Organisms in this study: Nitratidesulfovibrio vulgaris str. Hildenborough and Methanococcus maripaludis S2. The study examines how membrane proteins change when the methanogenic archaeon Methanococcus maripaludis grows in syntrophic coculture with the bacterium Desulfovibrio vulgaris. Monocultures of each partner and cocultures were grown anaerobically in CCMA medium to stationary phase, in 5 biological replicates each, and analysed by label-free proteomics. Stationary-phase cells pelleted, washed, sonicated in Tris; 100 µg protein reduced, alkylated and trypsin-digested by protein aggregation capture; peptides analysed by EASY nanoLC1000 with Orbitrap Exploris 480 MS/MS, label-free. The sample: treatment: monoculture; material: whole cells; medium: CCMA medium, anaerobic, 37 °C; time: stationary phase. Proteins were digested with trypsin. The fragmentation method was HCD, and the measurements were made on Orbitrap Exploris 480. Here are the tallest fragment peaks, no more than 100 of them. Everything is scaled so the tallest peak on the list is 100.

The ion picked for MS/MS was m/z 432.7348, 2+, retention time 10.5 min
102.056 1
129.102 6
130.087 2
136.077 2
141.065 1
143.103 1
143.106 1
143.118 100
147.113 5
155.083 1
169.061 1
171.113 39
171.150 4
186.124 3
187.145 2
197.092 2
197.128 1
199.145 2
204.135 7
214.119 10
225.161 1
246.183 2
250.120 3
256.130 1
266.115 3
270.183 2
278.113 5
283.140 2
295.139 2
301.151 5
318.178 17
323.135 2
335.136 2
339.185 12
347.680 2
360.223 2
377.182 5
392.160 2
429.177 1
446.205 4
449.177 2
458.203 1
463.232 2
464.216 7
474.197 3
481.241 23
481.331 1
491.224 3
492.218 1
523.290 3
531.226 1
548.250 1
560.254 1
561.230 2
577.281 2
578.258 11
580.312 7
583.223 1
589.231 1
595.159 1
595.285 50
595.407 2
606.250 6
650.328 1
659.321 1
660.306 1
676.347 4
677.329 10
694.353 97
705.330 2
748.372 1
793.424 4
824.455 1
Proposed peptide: AVVNYNGK (99%)
Modified residues: none
Chemical formula: C38H61N11O12
Share of listed intensity explained: 83%
Backbone bonds with an ion: 7 of 7
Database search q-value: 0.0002
Protein's organism: Methanococcus maripaludis
Order not shown by the fragments: none
What each peak is:
- 143.12: a2
- 694.35: y6
- 595.29: y5
- 171.11: b2
- 481.24: y4
- 318.18: y3
- 578.26: y5-NH3
- 677.33: y6-NH3
- 214.12: internal VN
- 464.22: y4-NH3
- 204.14: y2
- 129.10: y1-H2O
- 278.11: internal NY
- 147.11: y1
- 301.15: y3-NH3
- 377.18: internal VNY
- 793.42: y7
- 171.15: internal VV-CO
- 491.22: internal VNYN
- 250.12: internal NY-CO
- 186.12: y2-H2O
- 136.08: imm Y
- 335.14: internal YNG
- 392.16: internal NYN
- 130.09: y1-NH3
- 199.15: internal VV
- 270.18: b3
- 347.68: y6(2+)
- 463.23: y4-H2O
- 449.18: internal NYNG